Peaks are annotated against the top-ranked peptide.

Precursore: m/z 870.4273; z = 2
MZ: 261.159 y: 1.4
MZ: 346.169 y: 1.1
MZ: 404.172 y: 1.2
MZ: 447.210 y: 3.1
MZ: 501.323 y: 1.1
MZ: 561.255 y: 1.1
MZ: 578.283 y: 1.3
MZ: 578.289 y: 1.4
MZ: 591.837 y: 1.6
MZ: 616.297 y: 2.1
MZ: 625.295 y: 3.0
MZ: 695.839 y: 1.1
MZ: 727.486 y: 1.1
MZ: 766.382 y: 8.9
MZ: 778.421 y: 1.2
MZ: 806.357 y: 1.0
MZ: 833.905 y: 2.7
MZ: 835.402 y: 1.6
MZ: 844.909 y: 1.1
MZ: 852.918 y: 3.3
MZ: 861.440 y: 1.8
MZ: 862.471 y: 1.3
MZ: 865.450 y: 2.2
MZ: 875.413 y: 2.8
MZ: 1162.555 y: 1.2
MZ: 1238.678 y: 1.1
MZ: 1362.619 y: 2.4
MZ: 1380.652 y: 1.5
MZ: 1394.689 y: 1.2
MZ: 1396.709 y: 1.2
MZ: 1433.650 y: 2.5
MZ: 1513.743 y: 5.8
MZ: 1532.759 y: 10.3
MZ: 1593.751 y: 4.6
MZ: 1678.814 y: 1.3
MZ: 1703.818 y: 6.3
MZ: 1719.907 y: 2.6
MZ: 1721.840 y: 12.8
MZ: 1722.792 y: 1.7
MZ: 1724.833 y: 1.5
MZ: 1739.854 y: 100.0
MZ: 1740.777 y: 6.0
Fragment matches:
  261.159 y2
  578.289 y5
  778.421 y7
  865.450 y8
  1394.689 y14
  766.382 y15++
  447.210 b4
  561.255 b5
  875.413 b9
  1162.555 b12
  625.295 b13++
  1380.652 b14
  1593.751 b16
  1513.743 y15-H2O
  616.297 b13-H2O++
  1362.619 b14-H2O
  1739.854 precursor
Sequence: AHHTNGGTVSSLSMVNK
Estimated confidence: confident
Formula: C71H118N24O25S | Calculated mass: 1738.8421 Da | Mass error: -1.2 ppm | Explained intensity: 68% | Bond coverage: 11 of 16 | Protein: Glycosyl hydrolase-like 10 domain-containing protein (D1632_12365, A0A3M7L875) | Residues: 185-201 | Taxon: Chryseobacterium nematophagum | Neutral mass: 1738.840 Da | Residues the ladder does not order: A1-H2, G6-V9, S11-L12

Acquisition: Sample from Chryseobacterium nematophagum. Conditions of this sample: material: culture supernatant (secreted proteins); time: overnight culture; extract: TCA precipitation. Digestion protease: trypsin. The instrument was timsTOF HT.